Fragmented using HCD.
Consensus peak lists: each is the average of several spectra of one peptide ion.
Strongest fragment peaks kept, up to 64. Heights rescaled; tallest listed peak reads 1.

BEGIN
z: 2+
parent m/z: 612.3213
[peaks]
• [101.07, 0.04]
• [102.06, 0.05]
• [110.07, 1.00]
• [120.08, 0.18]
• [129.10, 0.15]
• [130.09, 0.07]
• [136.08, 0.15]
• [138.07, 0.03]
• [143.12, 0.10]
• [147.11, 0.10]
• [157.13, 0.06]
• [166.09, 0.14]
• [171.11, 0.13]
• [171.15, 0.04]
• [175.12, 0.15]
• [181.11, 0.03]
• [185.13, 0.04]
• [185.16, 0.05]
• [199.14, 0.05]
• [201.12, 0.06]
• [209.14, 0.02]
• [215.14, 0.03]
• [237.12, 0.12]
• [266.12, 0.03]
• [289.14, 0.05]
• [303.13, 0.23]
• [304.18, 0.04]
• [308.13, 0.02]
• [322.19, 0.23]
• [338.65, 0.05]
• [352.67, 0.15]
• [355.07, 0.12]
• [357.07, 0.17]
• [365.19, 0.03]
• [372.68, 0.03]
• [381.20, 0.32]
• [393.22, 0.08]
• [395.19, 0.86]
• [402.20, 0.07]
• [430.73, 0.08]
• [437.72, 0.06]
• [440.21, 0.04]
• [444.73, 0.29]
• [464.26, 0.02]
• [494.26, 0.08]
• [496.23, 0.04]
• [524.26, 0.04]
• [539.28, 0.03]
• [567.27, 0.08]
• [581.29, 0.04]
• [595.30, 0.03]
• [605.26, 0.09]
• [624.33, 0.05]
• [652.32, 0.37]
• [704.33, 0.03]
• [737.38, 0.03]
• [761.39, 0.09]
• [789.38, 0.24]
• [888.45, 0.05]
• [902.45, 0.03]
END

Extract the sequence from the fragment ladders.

In neutral form, the 2+ precursor at m/z 612.3213 has a mass of 1222.628 Da.

Starting from water plus a proton (19.018), the y series reads from the C-terminus:
y1 166.09: +147.07 = F
y2 237.12: +71.03 = A
y? 902.45: +665.33 = an unresolved gap
Remaining mass between the last y ion and MH+: 321.19 = an unresolved gap

With a proton (1.007) as the starting point, the b ladder from the N-terminus reads:
b2 185.13: +184.12 = a gap that fits A + L/I (order open)
b3 322.19: +137.06 = H
b4 393.22: +71.03 = A
b5 524.26: +131.04 = M
b6 581.29: +57.03 = G
b7 652.32: +71.03 = A
b8 789.38: +137.06 = H
b9 888.45: +99.07 = V
How far from the last b ion to MH+ minus water? 317.17 = an unresolved gap

Joining the ladders at b 888.45 and y 237.12: 99.07 = V

These steps get as far as (184.12 Da)HAMGAHVVAF, leaving the gaps open.

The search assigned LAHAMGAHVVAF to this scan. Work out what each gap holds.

Gap 184.12 -> LA (184.121)
Peptide mass: 1222.628 Da (calculated).

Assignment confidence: 99%
Annotation: y1+ (166.09), y2+ (237.12), y9+ (902.45), b2+ (185.13), b3+ (322.19), b4+ (393.22), b5+ (524.26), b6+ (581.29), b7+ (652.32), b8+ (789.38), b8++ (395.19), b9+ (888.45), b9++ (444.73), b10++ (494.26), b3-H2O+ (304.18), a2+ (157.13), a7+ (624.33), a8+ (761.39), VA-CO internal (143.12), VA internal (171.11), VV-CO internal (171.15), VV internal (199.14), GAH internal (266.12), GAHV internal (365.19), Imm-H (110.07), Imm-F (120.08)